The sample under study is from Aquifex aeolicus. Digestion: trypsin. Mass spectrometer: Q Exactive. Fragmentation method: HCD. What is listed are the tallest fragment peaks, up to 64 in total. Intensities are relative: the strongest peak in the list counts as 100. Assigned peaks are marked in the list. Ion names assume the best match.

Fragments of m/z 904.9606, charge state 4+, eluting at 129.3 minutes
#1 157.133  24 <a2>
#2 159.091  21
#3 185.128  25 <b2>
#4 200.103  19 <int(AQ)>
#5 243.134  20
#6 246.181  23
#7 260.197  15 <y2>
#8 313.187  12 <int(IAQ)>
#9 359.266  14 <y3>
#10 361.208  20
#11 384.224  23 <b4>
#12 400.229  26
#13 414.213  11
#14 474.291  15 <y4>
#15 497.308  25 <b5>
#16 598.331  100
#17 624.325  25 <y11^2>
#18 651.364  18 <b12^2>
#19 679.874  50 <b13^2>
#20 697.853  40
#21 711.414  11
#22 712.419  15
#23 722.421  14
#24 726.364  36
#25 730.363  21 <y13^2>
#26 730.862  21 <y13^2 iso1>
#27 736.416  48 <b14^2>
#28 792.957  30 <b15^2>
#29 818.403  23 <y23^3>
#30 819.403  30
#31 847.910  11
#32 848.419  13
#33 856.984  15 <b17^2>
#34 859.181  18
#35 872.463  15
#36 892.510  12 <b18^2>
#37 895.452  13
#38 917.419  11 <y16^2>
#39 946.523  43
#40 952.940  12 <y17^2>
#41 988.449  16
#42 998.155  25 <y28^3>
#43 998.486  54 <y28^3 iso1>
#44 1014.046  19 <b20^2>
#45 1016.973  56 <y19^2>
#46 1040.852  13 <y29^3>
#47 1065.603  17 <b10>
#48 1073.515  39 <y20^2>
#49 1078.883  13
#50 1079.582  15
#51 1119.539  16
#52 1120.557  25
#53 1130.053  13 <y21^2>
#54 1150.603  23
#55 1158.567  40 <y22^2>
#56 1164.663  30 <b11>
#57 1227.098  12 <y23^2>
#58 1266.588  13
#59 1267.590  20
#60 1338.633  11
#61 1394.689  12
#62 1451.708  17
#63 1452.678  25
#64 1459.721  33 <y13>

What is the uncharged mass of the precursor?
Neutral mass = 4 × (m/z − 1.00728) = 3615.813 Da.

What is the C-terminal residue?
That is lysine (K).

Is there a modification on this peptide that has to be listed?
No, there is none to report.

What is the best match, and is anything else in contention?
AIAQLKPDVEVHGLIGAAENMPDGNAYRPDDVIK
Reliability: fairly high

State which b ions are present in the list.
b2, b4, b5, b10, b11, b12, b13, b14, b15, b17, b18 and b20.

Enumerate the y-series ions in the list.
y2, y3, y4, y11, y13, y16, y17, y19, y20, y21, y22, y23, y28 and y29.